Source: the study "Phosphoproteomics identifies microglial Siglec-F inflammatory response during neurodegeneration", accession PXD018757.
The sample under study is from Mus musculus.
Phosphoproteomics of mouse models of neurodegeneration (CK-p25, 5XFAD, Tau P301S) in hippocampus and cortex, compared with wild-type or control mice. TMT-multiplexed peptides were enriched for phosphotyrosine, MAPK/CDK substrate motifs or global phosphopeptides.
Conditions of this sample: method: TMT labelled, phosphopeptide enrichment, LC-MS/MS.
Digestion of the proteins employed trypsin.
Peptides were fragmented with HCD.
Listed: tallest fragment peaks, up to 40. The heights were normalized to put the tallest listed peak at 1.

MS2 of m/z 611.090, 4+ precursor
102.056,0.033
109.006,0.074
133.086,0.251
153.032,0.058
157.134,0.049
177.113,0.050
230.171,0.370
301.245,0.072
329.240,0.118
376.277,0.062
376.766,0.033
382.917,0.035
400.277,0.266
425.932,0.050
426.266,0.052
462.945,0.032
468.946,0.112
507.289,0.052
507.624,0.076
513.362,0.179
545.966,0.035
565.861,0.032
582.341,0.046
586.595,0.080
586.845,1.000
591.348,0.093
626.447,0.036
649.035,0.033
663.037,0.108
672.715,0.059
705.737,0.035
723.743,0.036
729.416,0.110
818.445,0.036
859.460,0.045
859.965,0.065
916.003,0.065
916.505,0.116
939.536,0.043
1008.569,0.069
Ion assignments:
ion	m/z
cleaved tag	230.171
b2	400.277
b3	513.362
b1	329.240
y11-H3PO4 2+ iso1	916.505
y7 3+	468.946
prec-H3PO4 4+	586.595
y8 3+ iso1	507.624
a1	301.245
y11-H3PO4 2+	916.003
y10-H3PO4 2+ iso1	859.965
y1	376.277
y8 3+	507.289
y6 3+ iso1	426.266
y6 3+	425.932
y10-H3PO4 2+	859.460
b7-H3PO4	939.536
b4	626.447
y5 3+	382.917
Imm-E	102.056
Peptide candidates: {"[TMT6plex]-VAILT[Phospho]DDEEEQK[TMT6plex]RK[TMT6plex]": "99%"}
Formula: C94[13C]12H181N23[15N]3O36P
Calculated mass: 2440.3183 Da
Bonds covered: 9 of 13
Protein match: Major facilitator superfamily domain-containing protein 6 (Mfsd6, Q8CBH5)
Location: 7-20